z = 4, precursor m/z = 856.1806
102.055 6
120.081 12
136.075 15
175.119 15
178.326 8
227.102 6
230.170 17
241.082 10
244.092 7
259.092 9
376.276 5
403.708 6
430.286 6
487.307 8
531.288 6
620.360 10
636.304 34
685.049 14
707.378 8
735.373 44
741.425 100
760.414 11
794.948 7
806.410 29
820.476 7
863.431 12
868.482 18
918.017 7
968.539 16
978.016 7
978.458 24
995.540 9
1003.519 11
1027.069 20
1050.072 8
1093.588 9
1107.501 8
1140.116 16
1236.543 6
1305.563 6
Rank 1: [+229.1629]-TVGC[+45.9877]VAGDEESYTVFK[+229.1629]DLFDPIIQDR (confidence 99%)
Modified residues: a TMT 6/10/11-plex tag on the N-terminus, methylthio (MMTS) blocking on C4 and a TMT 6/10/11-plex tag on K16
Calculated mass: 3420.6987 Da
Precursor mass error: -1.6 ppm
Matched intensity: 81%
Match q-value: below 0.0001
Protein match: Creatine kinase M-type (Ckm, P07310)
Organism: Mus musculus
Precursor neutral mass: 3420.693 Da
Order taken from the database: T1-V2, K16-L18, F19-D20, P21-I22, I23-D25
Assigned peaks: 102.055 = imm E; 120.081 = imm F; 136.075 = imm Y; 175.119 = y1+; 230.170 = whole tag; 241.082 = internal-EE-H2O; 244.092 = internal-QD; 259.092 = internal-EE; 430.286 = b2+; 487.307 = b3+; 531.288 = y4+; 620.360 = internal-FK[+229.1629]D; 636.304 = b4+; 707.378 = a5+; 735.373 = b5+; 741.425 = y6+; 794.948 = y11++; 806.410 = b6+; 863.431 = b7+; 868.482 = y12++; 918.017 = y13++; 968.539 = y14++; 978.458 = b8+; 1003.519 = y8+; 1050.072 = y15++; 1093.588 = y16++; 1107.501 = b9+; 1236.543 = b10+; 1305.563 = b11-H2O+

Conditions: The biological material was derived from Mus musculus. For digestion, trypsin was used. MS used: Orbitrap Fusion Lumos.